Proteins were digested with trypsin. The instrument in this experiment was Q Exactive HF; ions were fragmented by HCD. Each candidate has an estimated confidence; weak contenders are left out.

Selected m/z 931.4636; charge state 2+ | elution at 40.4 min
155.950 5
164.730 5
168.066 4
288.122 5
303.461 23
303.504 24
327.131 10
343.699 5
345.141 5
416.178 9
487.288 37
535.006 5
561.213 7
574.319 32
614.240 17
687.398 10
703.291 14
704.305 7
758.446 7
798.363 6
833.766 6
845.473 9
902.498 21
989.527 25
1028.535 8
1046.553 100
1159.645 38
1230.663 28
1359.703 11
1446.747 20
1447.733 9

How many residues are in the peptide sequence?
Number of residues: 21.

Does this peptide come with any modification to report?
Negative.

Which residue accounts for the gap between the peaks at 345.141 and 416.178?
Between the peaks lies a gap of 71.037, matching alanine (A), for which the residue mass is 71.037.

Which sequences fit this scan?
AASDASEALGSGSALSPTAAK
ID confidence: 99%

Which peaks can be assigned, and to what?
m/z 487.288: y5
m/z 574.319: y6
m/z 687.398: y7
m/z 758.446: y8
m/z 845.473: y9
m/z 902.498: y10
m/z 989.527: y11
m/z 1046.553: y12
m/z 1159.645: y13
m/z 1230.663: y14
m/z 1359.703: y15
m/z 1446.747: y16
m/z 345.141: b4
m/z 416.178: b5
m/z 703.291: b8
m/z 1028.535: y12-H2O
m/z 327.131: b4-H2O
m/z 614.240: b7-H2O
m/z 798.363: b9-H2O
m/z 288.122: internal ASE

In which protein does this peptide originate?
ATP-citrate synthase (Q6AWP8), residues 453 to 473; it is shared, with other genes numbering 1.

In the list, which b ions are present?
b4, b5 and b8.

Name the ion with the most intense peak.
The peak at m/z 1046.553 is assigned to y12, which represents the last 12 residues (GSGSALSPTAAK), charge 1+.

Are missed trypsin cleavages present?
None.